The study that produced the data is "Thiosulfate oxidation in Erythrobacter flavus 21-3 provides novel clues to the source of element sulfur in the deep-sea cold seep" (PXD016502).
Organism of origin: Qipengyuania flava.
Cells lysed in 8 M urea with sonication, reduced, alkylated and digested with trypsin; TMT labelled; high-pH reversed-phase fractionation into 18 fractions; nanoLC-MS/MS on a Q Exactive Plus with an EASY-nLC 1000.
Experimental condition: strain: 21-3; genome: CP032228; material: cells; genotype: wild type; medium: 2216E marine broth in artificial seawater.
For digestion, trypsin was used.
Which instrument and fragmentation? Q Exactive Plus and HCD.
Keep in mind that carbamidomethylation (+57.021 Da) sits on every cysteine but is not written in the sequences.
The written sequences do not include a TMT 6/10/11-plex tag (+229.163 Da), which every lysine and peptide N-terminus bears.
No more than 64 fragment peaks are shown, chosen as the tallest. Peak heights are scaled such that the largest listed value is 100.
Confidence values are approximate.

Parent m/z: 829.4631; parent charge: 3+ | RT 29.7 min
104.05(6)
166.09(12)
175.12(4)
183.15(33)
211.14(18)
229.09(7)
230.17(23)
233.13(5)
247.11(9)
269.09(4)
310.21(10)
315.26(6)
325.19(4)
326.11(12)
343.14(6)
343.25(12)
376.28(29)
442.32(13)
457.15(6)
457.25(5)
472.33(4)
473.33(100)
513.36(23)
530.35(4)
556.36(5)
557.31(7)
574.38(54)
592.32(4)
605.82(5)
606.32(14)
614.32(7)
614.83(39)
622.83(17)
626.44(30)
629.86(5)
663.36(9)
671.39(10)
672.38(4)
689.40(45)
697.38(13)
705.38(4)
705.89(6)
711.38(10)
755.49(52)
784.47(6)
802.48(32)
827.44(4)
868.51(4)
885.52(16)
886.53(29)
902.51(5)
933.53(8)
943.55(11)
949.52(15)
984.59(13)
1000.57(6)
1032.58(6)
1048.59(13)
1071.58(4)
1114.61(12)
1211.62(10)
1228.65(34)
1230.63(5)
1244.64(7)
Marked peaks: y1 (376.28) | y2 (473.33) | y3 (574.38) | y4 (689.40) | y5 (802.48) | y6 (949.52) | y7 (1048.59) | y9^2 (629.86) | b1 (343.25) | b2 (442.32) | b3 (513.36) | b4 (626.44) | b5 (755.49) | b6 (886.53) | b7 (943.55) | b8 (1000.57) | b9 (1114.61) | b10 (1228.65) | y3-18 (556.36) | y4-18 (671.39) | y5-18 (784.47) | y6-64 (885.52) | y7-64 (984.59) | b6-18 (868.51) | b10-17 (1211.62) | a1 (315.26) | internal PI-28 (183.15) | internal PI (211.14) | internal NN (229.09) | internal VM[+15.9949] (247.11) | internal PIV (310.21) | internal NPI (325.19) | internal GGNN (343.14) | internal PIVM[+15.9949] (457.25) | imm M (104.05) | whole tag (230.17)
Peptide call: IVALEMGGNNPIVM[+15.9949]LDTPK, probability 0.99
Modified residues: oxidation on M14 | Elemental formula: C104[13C]8H190N24[15N]2O32S2 | Calculated mass: 2485.3690 Da | Error: -0.6 ppm | Explained intensity: 76% | Organism: Qipengyuania flava | Stretches of unproven order: P11-I12